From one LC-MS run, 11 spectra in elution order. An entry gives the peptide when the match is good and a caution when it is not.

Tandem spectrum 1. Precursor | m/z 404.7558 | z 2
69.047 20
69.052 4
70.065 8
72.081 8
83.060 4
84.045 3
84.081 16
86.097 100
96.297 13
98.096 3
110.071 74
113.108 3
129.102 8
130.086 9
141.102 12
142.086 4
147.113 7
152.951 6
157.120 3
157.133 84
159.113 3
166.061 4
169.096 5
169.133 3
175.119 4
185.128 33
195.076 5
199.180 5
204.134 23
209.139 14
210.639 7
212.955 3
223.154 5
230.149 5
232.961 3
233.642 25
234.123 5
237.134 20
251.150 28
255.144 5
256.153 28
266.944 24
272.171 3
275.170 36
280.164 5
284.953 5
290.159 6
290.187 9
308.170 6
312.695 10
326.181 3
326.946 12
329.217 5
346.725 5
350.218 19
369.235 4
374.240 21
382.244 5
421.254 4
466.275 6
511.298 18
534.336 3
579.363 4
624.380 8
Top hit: not identified
Observed mass: 807.497 Da

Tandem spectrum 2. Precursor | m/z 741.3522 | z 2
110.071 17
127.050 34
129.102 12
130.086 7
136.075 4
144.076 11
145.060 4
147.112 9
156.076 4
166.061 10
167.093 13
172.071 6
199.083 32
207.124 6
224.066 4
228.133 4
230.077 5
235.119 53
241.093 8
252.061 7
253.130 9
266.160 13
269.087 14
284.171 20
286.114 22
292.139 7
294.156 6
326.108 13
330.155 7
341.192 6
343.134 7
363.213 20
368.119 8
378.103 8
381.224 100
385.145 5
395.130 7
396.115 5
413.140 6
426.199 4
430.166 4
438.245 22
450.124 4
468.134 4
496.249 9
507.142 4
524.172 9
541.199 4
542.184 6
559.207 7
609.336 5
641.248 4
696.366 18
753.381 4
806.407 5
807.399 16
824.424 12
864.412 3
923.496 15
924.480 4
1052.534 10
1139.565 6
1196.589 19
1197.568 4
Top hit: [Carbamidomethyl]-NNGSEVQSLDPHK (very likely)
Chemical formula: C60H96N20O24; Calculated monoisotopic mass: 1480.6906 Da; Backbone bonds with an ion: 12 of 12; Observed mass: 1480.690 Da
What each peak is: imm. H 110.071, GS-H2O internal 127.050, y1-H2O+ 129.102, y1-NH3+ 130.086, a1+ 144.076, GS internal 145.060, y1+ 147.112, b1+ 172.071, PH-CO internal 207.124, VQ internal 228.133, PH internal 235.119, y2-H2O+ 266.160, b2-NH3+ 269.087, y2+ 284.171, b2+ 286.114, b3-NH3+ 326.108, b3+ 343.134, y3-H2O+ 363.213, y3+ 381.224, b4-NH3+ 413.140, b4+ 430.166, y4+ 496.249, b5-H2O+ 541.199, b5-NH3+ 542.184, b5+ 559.207, y5+ 609.336, b6-NH3+ 641.248, y6+ 696.366, y7-H2O+ 806.407, y7-NH3+ 807.399, y7+ 824.424, y8+ 923.496, y9+ 1052.534, y10+ 1139.565, y11+ 1196.589

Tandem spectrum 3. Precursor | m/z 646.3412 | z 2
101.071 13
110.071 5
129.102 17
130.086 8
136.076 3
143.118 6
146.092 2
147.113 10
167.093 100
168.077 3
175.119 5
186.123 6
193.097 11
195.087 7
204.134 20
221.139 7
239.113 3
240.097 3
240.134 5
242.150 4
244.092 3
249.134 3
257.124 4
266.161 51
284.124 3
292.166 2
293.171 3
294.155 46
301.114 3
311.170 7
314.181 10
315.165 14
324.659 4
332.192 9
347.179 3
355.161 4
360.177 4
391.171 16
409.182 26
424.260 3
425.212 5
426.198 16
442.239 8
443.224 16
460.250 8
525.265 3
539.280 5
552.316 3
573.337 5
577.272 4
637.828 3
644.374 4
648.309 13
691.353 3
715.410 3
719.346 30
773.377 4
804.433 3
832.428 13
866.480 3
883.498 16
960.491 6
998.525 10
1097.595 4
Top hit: H[Carbamidomethyl]VDPAAAIQQGK (toss-up); alternatively [Carbamidomethyl]-HVDPAAAIQQGK (long shot)
Observed mass: 1290.668 Da
What each peak is for the first candidate: imm. Q 101.071, imm. H 110.071, y1-H2O+ 129.102, y1-NH3+ 130.086, y1+ 147.113, a1+ 167.093, y2-H2O+ 186.123, y2+ 204.134, PAA internal 240.134, IQ internal 242.150, QQ internal 257.124, a2+ 266.161, DPA internal 284.124, b2+ 294.155, PAAA internal 311.170, y3-H2O+ 314.181, y3-NH3+ 315.165, b6++ 324.659, y3+ 332.192, DPAA internal 355.161, b7++ 360.177, b3-H2O+ 391.171, b3+ 409.182, y4-H2O+ 442.239, y4-NH3+ 443.224, y4+ 460.250, PAAAIQ internal 552.316, y5+ 573.337, b5+ 577.272, parent-NH3++ 637.828, y6+ 644.374, b6+ 648.309, a7+ 691.353, y7+ 715.410, b7+ 719.346, a8+ 804.433, b8+ 832.428, y9+ 883.498, b9+ 960.491, y10+ 998.525, y11+ 1097.595

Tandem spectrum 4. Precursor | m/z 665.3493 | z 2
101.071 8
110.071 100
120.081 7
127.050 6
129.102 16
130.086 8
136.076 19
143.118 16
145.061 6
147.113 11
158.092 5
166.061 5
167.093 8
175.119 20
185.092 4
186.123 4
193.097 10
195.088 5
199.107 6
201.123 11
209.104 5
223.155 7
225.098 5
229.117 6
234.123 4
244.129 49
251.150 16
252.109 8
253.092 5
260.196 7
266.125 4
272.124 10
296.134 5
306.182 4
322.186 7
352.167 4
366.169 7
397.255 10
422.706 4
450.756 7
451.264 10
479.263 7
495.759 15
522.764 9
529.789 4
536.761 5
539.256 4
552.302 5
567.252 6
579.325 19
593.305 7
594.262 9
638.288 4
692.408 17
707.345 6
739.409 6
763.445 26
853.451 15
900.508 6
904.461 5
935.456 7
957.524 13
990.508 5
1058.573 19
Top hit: [Carbamidomethyl]-DVTGHAIGAYIR (likely); alternatively D[Carbamidomethyl]VTGHAIGAYIR (long shot)
Observed mass: 1328.684 Da
What each peak is for the first candidate: imm. H 110.071, imm. Y 136.076, a1+ 145.061, y1-NH3+ 158.092, GH-CO internal 167.093, y1+ 175.119, GH internal 195.088, VT internal 201.123, HA internal 209.104, a2+ 244.129, GHA internal 266.125, b2+ 272.124, TGH internal 296.134, HAI internal 322.186, y8++ 450.756, y3+ 451.264, y9++ 479.263, y10++ 529.789, a5+ 539.256, b5+ 567.252, y5+ 579.325, b6+ 638.288, y6+ 692.408, y7+ 763.445, y8+ 900.508, y9+ 957.524, y10+ 1058.573

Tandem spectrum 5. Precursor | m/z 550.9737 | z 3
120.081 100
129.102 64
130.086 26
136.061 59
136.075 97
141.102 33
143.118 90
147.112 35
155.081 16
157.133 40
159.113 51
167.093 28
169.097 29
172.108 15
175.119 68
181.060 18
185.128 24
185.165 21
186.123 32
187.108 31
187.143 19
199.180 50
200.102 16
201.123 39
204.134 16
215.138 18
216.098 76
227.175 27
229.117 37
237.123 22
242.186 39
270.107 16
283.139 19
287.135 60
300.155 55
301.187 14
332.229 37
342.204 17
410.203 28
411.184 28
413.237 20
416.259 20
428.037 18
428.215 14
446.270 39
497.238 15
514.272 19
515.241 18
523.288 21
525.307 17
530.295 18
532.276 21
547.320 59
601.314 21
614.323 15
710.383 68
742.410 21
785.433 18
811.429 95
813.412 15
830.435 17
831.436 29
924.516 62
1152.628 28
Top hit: VSQALDILTYTNK[Carbamidomethyl]K (likely)
Observed mass: 1649.899 Da
What each peak is: y1-H2O+ 129.102, y1-NH3+ 130.086, imm. Y 136.075, y1+ 147.112, a2+ 159.113, b2-H2O+ 169.097, b2+ 187.108, SQA internal 287.135, ALD internal 300.155, y2+ 332.229, LDI internal 342.204, ALDI internal 413.237, QALD internal 428.215, y3+ 446.270, y4-NH3+ 530.295, y4+ 547.320, y5+ 710.383, y6+ 811.429, y7+ 924.516, y9+ 1152.628

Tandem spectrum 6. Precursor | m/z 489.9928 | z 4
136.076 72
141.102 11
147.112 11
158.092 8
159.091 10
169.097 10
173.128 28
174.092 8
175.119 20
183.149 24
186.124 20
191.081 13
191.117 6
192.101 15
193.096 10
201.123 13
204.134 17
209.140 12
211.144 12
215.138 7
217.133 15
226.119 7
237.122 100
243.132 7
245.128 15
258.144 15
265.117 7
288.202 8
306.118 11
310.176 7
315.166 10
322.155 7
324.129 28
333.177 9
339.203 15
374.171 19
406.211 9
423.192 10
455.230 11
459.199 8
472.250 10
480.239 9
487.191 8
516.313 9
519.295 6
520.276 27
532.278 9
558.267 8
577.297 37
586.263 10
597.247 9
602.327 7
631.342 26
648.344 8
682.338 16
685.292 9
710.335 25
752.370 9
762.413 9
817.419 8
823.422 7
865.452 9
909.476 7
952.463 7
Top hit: VTYGEHVFDFGKPFEK[Carbamidomethyl] (long shot); alternatively VTYGEHVFDFGKPFE[Carbamidomethyl]K (long shot)
Observed mass: 1955.942 Da
What each peak is for the first candidate: imm. Y 136.076, a2+ 173.128, y1-H2O+ 186.124, b2+ 201.123, y1+ 204.134, GEH-H2O internal 306.118, y2-H2O+ 315.166, GEH internal 324.129, y2+ 333.177, PFE internal 374.171, y3+ 480.239, YGEH internal 487.191, y4+ 577.297, y6+ 762.413, y7+ 909.476

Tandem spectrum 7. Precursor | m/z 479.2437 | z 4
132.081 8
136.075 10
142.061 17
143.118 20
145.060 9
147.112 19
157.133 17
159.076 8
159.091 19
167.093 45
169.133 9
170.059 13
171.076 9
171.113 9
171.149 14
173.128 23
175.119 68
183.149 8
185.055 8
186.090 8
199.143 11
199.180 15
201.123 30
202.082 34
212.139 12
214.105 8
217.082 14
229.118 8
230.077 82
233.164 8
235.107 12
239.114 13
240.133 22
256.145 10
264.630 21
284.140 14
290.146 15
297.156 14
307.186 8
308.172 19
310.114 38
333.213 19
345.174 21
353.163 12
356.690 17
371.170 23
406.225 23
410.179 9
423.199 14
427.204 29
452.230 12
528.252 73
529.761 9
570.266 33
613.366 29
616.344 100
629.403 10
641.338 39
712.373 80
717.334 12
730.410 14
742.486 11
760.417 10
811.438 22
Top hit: [Carbamidomethyl]-FLHDFEGTVVAITHDR (toss-up); alternatively FLH[Carbamidomethyl]DFEGTVVAITHDR (long shot)
Observed mass: 1912.946 Da
What each peak is for the first candidate: y1+ 175.119, y3++ 214.105, y4++ 264.630, y2+ 290.146, y6++ 356.690, y7++ 406.225, y3-NH3+ 410.179, y3+ 427.204, y4+ 528.252, b4+ 570.266, y5+ 641.338, y6+ 712.373, b5+ 717.334, y7+ 811.438

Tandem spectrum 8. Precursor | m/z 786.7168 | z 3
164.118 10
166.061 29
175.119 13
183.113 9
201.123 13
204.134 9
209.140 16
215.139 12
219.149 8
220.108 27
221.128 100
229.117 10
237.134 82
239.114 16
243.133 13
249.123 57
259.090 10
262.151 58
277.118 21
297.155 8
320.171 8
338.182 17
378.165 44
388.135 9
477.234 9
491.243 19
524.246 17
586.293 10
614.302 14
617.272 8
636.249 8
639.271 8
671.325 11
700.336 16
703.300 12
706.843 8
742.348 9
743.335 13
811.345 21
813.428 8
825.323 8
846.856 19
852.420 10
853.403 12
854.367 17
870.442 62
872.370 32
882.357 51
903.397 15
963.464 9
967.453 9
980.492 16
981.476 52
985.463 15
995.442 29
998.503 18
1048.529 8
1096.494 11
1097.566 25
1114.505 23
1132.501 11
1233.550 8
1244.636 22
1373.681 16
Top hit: VHTFEEEIEFVQGLNH[Carbamidomethyl]STGK (likely)
Observed mass: 2357.129 Da
What each peak is: y2+ 204.134, a2+ 209.140, EI-CO internal 215.139, TF-CO internal 221.128, b2+ 237.134, HT internal 239.114, EI internal 243.133, TF internal 249.123, EE internal 259.090, FE internal 277.118, b3-H2O+ 320.171, b3+ 338.182, TFE internal 378.165, EEE internal 388.135, y9-NH3++ 491.243, y5+ 586.293, y6+ 700.336, b6+ 743.335, y7+ 813.428, b7-H2O+ 854.367, y8+ 870.442, b7+ 872.370, b8-H2O+ 967.453, y9-H2O+ 980.492, y9-NH3+ 981.476, b8+ 985.463, y9+ 998.503, b9-H2O+ 1096.494, y10+ 1097.566, b9+ 1114.505, y11+ 1244.636, y12+ 1373.681

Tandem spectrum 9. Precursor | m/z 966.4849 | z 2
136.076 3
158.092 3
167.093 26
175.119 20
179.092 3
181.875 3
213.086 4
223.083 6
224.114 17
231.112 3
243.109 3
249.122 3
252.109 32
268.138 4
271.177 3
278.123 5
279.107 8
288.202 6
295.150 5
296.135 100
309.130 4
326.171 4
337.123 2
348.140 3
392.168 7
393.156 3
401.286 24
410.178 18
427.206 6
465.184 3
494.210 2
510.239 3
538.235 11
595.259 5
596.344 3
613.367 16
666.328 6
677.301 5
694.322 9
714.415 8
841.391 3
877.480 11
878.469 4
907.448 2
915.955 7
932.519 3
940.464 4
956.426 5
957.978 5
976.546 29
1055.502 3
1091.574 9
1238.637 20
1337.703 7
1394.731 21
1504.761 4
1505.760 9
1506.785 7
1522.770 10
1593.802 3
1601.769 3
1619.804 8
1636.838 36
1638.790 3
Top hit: TH[Carbamidomethyl]NQGVFDVYTPDILR (likely); alternatively [Carbamidomethyl]-THNQGVFDVYTPDILR (long shot)
Observed mass: 1930.955 Da
What each peak is for the first candidate: imm. Y 136.076, y1-NH3+ 158.092, y1+ 175.119, PD internal 213.086, NQ internal 243.109, a2+ 268.138, y2-NH3+ 271.177, b2-H2O+ 278.123, y2+ 288.202, b2+ 296.135, H[Carbamidomethyl]N internal 309.130, PDI internal 326.171, b3-H2O+ 392.168, b3-NH3+ 393.156, y3+ 401.286, b3+ 410.178, H[Carbamidomethyl]NQG internal 494.210, a4+ 510.239, b4+ 538.235, b5+ 595.259, y5-NH3+ 596.344, y5+ 613.367, a6+ 666.328, b6-NH3+ 677.301, b6+ 694.322, y6+ 714.415, b7+ 841.391, y7+ 877.480, y15-NH3++ 907.448, y15++ 915.955, b8+ 956.426, parent-NH3++ 957.978, y8+ 976.546, b9+ 1055.502, y9+ 1091.574, y10+ 1238.637, y11+ 1337.703, y12+ 1394.731, y13-H2O+ 1504.761, y13-NH3+ 1505.760, y13+ 1522.770, y14-NH3+ 1619.804, y14+ 1636.838

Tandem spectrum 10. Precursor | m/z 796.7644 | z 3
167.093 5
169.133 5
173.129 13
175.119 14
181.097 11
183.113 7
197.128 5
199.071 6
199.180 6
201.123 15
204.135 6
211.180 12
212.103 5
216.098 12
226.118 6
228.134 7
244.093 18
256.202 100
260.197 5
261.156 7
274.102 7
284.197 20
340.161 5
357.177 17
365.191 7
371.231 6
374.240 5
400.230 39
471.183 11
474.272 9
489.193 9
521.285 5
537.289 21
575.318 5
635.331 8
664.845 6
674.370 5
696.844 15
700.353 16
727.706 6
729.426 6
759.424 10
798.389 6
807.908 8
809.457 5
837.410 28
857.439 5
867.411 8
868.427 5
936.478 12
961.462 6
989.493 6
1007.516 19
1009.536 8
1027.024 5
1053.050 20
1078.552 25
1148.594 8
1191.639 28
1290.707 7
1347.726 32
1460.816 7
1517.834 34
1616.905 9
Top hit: [Carbamidomethyl]-IISGESGAVGLGVLAAVHYHPQR (likely)
Observed mass: 2387.271 Da
What each peak is: IS-CO internal 173.129, y1+ 175.119, IS-H2O internal 183.113, IS internal 201.123, SGA internal 216.098, PQ internal 226.118, GAV internal 228.134, a2+ 256.202, SGE internal 274.102, b2+ 284.197, b3+ 371.231, y3+ 400.230, y4+ 537.289, y12++ 674.370, y5+ 700.353, y14++ 759.424, y6+ 837.410, y7+ 936.478, y8+ 1007.516, y20++ 1009.536, y21++ 1053.050, y9+ 1078.552, y10+ 1191.639, y11+ 1290.707, y12+ 1347.726, y13+ 1460.816, y14+ 1517.834, y15+ 1616.905

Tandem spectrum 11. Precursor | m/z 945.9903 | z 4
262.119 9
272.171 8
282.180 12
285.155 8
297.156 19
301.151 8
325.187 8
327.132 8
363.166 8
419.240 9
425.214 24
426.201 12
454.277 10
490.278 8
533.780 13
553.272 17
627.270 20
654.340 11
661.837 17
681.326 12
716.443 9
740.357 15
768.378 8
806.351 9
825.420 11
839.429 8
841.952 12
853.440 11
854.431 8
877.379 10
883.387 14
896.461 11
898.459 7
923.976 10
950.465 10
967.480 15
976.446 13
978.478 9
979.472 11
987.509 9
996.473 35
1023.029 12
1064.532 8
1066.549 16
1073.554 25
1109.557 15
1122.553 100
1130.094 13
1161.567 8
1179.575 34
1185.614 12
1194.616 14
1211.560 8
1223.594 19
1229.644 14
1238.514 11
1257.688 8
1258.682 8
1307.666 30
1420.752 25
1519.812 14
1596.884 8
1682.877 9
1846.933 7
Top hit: AGQPAQQSDLINVAQLTAQYYVLK[Carboxymethyl]PEAGNAEHAVK (long shot)
Observed mass: 3779.932 Da
What each peak is: NVA internal 285.155, QPA internal 297.156, TAQ internal 301.151, AQY internal 363.166, b5+ 425.214, YYV internal 426.201, y4+ 454.277, b6+ 553.272, PAQQSD internal 627.270, b7+ 681.326, y8+ 825.420, y23+++ 853.440, b9+ 883.387, y9+ 896.461, y16++ 923.976, b10+ 996.473, b11+ 1109.557, y11+ 1122.553, y21-H2O++ 1185.614, y21++ 1194.616, b12+ 1223.594, y16+ 1846.933

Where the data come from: The sample under study is from Escherichia coli. The peptides come from proteins digested with trypsin. The measurements used Q Exactive as the mass spectrometer and HCD for fragmentation.